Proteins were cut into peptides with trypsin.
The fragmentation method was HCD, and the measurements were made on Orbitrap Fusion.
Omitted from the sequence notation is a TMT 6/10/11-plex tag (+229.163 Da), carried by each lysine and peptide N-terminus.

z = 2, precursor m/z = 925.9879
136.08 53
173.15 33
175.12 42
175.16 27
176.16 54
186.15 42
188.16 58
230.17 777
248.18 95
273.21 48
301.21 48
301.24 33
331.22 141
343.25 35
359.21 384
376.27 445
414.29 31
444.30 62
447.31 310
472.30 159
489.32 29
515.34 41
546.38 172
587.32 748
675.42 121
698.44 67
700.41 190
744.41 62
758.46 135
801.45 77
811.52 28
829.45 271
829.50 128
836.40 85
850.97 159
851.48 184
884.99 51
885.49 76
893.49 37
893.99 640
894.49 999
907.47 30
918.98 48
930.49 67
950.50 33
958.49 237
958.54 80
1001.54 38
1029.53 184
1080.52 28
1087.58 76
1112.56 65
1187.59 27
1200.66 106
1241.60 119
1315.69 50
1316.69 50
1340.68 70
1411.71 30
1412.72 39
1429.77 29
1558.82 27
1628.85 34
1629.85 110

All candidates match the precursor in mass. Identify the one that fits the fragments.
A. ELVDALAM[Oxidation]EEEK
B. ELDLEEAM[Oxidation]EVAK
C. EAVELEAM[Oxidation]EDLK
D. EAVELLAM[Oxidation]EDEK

Answer: B
Count of matched b and y ions: 3 for A, 12 for B, 2 for C and 2 for D.

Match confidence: 90%
Matched peaks: 230.17 = tag ion; 331.22 = a1; 359.21 = b1; 376.27 = y1; 444.30 = a2; 447.31 = y2; 472.30 = b2; 546.38 = y3; 587.32 = b3; 675.42 = y4; 700.41 = b4; 758.46 = y5-CH4SO; 801.45 = a5; 829.45 = b5; 829.50 = y6-CH4SO; 893.49 = y6; 893.99 = p-CH4SO^2; 894.49 = p-CH4SO^2 isotope; 930.49 = a6; 958.49 = b6; 958.54 = y7-CH4SO; 1001.54 = a7; 1029.53 = b7; 1087.58 = y8-CH4SO; 1112.56 = b8-CH4SO; 1200.66 = y9-CH4SO; 1241.60 = b9-CH4SO; 1315.69 = y10-CH4SO; 1316.69 = y10-CH4SO isotope; 1340.68 = b10-CH4SO; 1411.71 = b11-CH4SO; 1412.72 = b11-CH4SO isotope